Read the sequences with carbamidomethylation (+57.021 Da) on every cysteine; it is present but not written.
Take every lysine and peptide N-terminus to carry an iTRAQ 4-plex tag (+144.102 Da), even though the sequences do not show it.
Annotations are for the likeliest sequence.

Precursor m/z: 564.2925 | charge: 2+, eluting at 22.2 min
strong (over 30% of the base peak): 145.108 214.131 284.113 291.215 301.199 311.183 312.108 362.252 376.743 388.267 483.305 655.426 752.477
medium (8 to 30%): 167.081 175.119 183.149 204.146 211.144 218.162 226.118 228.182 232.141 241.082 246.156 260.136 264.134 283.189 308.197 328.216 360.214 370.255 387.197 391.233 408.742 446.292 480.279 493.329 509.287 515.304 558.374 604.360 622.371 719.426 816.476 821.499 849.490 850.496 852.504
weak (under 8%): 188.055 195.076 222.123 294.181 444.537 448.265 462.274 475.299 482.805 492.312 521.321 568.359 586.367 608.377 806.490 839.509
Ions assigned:
  291.215 y1
  362.252 y2
  509.287 y3
  622.371 y4
  719.426 y5
  360.214 y5^2
  816.476 y6
  408.742 y6^2
  312.108 b1
  558.374 y4-CH4SO
  604.360 y4-H2O
  655.426 y5-CH4SO
  328.216 y5-CH4SO^2
  752.477 y6-CH4SO
  376.743 y6-CH4SO^2
  311.183 b2-H3PO4
  521.321 b4-H3PO4
  284.113 a1
  515.304 precursor-H3PO4^2
  308.197 int(PPL)
  145.108 intact tag
Proposed sequence: S(ph)PPLM(ox)AK
Reliability: 0.99
Alternatives: none
Formula: C41[13C]6H83N10[15N]2O15PS
Calculated mass: 1126.5701 Da
Error: +0.3 ppm
Explained intensity: 53%
Backbone bonds with an ion: 6 of 6
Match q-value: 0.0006
Source protein: DENN domain-containing protein 4C (DENND4C, Q5VZ89)
Organism: Homo sapiens
Order not shown by the fragments: none

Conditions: Species of origin: Homo sapiens. The sample: strain: HCT116; material: cells; extract: IMAC phosphopeptide enrichment; itraq mix: metastatic clone (116, 117) and non-metastatic parent clone (114, 115). The digesting enzyme was trypsin. Tandem mass spectra were obtained on LTQ Orbitrap Velos.